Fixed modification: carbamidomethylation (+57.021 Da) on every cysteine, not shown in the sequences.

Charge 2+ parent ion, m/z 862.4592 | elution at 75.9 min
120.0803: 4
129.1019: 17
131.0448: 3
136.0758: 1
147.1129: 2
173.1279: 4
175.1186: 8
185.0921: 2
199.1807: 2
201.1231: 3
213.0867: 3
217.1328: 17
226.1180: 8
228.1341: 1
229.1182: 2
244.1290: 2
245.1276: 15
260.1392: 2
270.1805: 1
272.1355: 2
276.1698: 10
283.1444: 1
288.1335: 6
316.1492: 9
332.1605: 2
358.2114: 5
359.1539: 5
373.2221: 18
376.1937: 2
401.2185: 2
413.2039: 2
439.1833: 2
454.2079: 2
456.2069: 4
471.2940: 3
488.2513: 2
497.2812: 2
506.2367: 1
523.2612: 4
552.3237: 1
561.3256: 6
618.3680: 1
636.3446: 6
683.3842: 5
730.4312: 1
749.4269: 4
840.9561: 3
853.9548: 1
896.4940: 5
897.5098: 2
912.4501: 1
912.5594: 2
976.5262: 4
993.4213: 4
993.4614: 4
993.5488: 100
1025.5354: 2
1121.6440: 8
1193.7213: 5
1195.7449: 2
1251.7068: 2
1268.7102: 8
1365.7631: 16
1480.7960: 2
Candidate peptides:
#1 [Carbamyl]-SLDPFKPFIIFSNR	secure
PTMs: carbamylation on the N-terminus
Error: -3.2 ppm
Backbone bonds with an ion: 12 of 13
Source protein: Prolow-density lipoprotein receptor-related protein 1 (LRP1, Q07954)
Location: 1263-1276
Precursor neutral mass: 1722.904 Da
Residues the ladder does not order: S12-N13
Peaks accounted for: imm. F (120.0803), b1 (131.0448), y1 (175.1186), internal DP-CO (185.0921), internal LD-CO (201.1231), internal DP (213.0867), internal PF-CO (217.1328), b2-H2O (226.1180), internal LD (229.1182), b2 (244.1290), internal PF (245.1276), y2-NH3 (272.1355), internal FK (276.1698), internal PFI (358.2114), b3 (359.1539), internal PFK (373.2221), y3 (376.1937), b4 (456.2069), internal PFII (471.2940), b8++ (488.2513), y8++ (497.2812), y4-NH3 (506.2367), y4 (523.2612), y9-H2O++ (552.3237), y9++ (561.3256), internal PFIIF (618.3680), y5 (636.3446), y11++ (683.3842), internal PFKPFI (730.4312), y6 (749.4269), p-NH3++ (853.9548), y7 (896.4940), y8-NH3 (976.5262), y8 (993.5488), y9 (1121.6440), y10 (1268.7102), y11 (1365.7631), y12 (1480.7960)

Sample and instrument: Sample organism: Homo sapiens. Sample details: clinical group: histologically normal; time: adult; material: monocytes; extract: basic reversed-phase peptide fractionation; method: basic reversed-phase fractionation, LTQ Orbitrap Elite; fraction: 06. The enzyme used for digestion was trypsin. Fragmentation technique: HCD.